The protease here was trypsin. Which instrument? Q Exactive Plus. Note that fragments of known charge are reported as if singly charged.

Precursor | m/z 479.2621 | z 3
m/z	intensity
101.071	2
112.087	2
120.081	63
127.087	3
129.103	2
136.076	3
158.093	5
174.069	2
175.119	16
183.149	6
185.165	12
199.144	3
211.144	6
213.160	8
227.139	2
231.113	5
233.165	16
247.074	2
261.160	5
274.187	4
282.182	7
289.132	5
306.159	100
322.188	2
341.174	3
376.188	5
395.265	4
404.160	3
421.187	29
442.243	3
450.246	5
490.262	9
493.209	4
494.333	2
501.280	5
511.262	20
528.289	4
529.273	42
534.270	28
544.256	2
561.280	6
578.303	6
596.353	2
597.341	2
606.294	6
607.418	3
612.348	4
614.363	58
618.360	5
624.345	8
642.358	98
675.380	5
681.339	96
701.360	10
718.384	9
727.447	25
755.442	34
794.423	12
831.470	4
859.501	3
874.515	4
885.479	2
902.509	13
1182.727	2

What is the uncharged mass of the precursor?
1434.764 Da, where the mass equals 3 times (m/z − 1.00728).

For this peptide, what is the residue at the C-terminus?
Residue: arginine (R).

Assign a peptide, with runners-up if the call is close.
  RDLGSLIFIDMR, secure, 99%

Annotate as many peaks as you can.
175.12 y1 | 306.16 y2 | 421.19 y3 | 534.27 y4 | 681.34 y5 | 341.17 y5 2+ | 794.42 y6 | 442.24 b4 | 529.27 b5 | 642.36 b6 | 755.44 b7 | 902.51 b8 | 158.09 y1-NH3 | 289.13 y2-NH3 | 404.16 y3-NH3 | 511.26 b5-H2O | 624.35 b6-H2O | 885.48 b8-NH3 | 501.28 a5 | 614.36 a6 | 727.45 a7 | 874.52 a8 | 233.17 int(IF-CO) | 247.07 int(DM) | 261.16 int(IF) | 376.19 int(FID) | 112.09 Imm-R-NH3 | 120.08 Imm-F

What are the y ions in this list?
y1, y2, y3, y4, y5 and y6.

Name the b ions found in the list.
b4, b5, b6, b7 and b8.